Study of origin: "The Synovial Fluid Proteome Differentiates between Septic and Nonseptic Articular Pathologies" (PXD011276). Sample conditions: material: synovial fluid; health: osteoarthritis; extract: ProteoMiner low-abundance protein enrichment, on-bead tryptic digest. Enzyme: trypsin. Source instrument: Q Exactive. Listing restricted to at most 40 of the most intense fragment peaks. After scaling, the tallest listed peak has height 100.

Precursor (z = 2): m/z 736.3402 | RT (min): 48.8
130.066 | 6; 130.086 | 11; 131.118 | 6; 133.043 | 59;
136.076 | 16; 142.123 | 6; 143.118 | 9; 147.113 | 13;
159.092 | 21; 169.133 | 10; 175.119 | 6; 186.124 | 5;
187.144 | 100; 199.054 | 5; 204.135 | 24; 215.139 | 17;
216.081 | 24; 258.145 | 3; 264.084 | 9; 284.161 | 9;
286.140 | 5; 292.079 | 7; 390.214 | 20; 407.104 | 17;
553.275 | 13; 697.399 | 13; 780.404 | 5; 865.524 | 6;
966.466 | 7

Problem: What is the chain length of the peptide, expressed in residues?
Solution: It contains 12 residues.

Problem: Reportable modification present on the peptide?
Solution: Modified: yes (carbamidomethylation on C3).

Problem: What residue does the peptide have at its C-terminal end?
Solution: K (lysine).

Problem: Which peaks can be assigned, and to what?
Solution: y1-17 = 130.086; imm. C(cam) = 133.043; imm. Y = 136.076; y1 = 147.113; imm. W = 159.092; y2-18 = 186.124; a2 = 187.144; y2 = 204.135; b2 = 215.139; C[Carbamidomethyl]M-28 internal = 264.084; DAV internal = 286.140; C[Carbamidomethyl]M internal = 292.079; y3 = 390.214; C[Carbamidomethyl]MD internal = 407.104; y4 = 553.275; y6 = 780.404; y8 = 966.466

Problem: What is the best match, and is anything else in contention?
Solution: TLC[Carbamidomethyl]MDAVQYWGK
Assignment confidence: secure, 99%
Other contenders: none

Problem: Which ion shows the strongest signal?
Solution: Peak at m/z 187.144, assigned a2: the first 2 residues (TL), charge 1+, minus CO.

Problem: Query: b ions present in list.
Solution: b2.

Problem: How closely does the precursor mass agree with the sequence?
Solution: From the calculated m/z, 736.3391, an error of +1.6 ppm follows.

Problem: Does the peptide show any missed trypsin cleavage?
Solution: None.